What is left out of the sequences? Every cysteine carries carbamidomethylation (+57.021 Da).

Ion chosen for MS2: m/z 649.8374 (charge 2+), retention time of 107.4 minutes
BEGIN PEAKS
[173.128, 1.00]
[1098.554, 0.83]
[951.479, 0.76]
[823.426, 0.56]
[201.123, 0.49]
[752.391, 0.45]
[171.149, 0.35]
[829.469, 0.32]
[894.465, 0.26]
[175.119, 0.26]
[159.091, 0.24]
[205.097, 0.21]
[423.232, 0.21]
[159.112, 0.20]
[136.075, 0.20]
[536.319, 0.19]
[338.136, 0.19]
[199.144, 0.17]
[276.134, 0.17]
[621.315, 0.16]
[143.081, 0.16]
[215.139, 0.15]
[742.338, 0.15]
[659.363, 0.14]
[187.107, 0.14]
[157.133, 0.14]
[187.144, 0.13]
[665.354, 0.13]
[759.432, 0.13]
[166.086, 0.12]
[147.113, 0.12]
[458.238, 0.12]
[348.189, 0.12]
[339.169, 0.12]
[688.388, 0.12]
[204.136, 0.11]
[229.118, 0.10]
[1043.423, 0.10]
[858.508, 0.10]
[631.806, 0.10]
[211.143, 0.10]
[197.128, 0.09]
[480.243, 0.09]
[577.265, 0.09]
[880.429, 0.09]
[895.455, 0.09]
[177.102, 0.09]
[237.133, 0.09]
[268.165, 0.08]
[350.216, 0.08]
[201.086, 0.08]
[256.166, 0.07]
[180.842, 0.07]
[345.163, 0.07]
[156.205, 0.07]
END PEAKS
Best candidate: SIFGAASELFTR (prob. 99%)
Modified residues: none | Molecular formula: C59H91N15O18 | Theoretical neutral mass: 1297.6667 Da | Mass error: -4.9 ppm | Share of listed intensity explained: 55% | Bonds covered: 9 of 11
Interpreted peaks:
BEGIN PEAKS
[173.128, 1.00] a2
[1098.554, 0.83] y10
[951.479, 0.76] y9
[823.426, 0.56] y7
[201.123, 0.49] b2
[752.391, 0.45] y6
[171.149, 0.35] unassigned
[829.469, 0.32] unassigned
[894.465, 0.26] y8
[175.119, 0.26] y1
[159.091, 0.24] unassigned
[205.097, 0.21] internal FG
[423.232, 0.21] y3
[159.112, 0.20] unassigned
[136.075, 0.20] unassigned
[536.319, 0.19] y4
[338.136, 0.19] unassigned
[199.144, 0.17] unassigned
[276.134, 0.17] internal FGA
[621.315, 0.16] unassigned
[143.081, 0.16] internal AA
[215.139, 0.15] unassigned
[742.338, 0.15] unassigned
[659.363, 0.14] unassigned
[187.107, 0.14] unassigned
[157.133, 0.14] unassigned
[187.144, 0.13] unassigned
[665.354, 0.13] y5
[759.432, 0.13] unassigned
[166.086, 0.12] unassigned
[147.113, 0.12] unassigned
[458.238, 0.12] b5-H2O
[348.189, 0.12] b3
[339.169, 0.12] unassigned
[688.388, 0.12] unassigned
[204.136, 0.11] unassigned
[229.118, 0.10] unassigned
[1043.423, 0.10] unassigned
[858.508, 0.10] unassigned
[631.806, 0.10] unassigned
[211.143, 0.10] unassigned
[197.128, 0.09] unassigned
[480.243, 0.09] unassigned
[577.265, 0.09] unassigned
[880.429, 0.09] unassigned
[895.455, 0.09] unassigned
[177.102, 0.09] internal FG-CO
[237.133, 0.09] unassigned
[268.165, 0.08] unassigned
[350.216, 0.08] unassigned
[201.086, 0.08] unassigned
[256.166, 0.07] unassigned
[180.842, 0.07] unassigned
[345.163, 0.07] unassigned
[156.205, 0.07] unassigned
END PEAKS

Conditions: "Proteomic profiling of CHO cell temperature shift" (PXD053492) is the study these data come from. Species: Cricetulus griseus. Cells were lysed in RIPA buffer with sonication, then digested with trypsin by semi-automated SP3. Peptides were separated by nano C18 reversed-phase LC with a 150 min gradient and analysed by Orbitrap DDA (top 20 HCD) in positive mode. The sample: strain: CHO-K1 (monoclonal antibody producing); material: cells; medium: SFM-II; treatment: temperature shift to 31 °C. Proteolysis was carried out with trypsin. Fragmentation by HCD; spectra measured on Orbitrap Eclipse.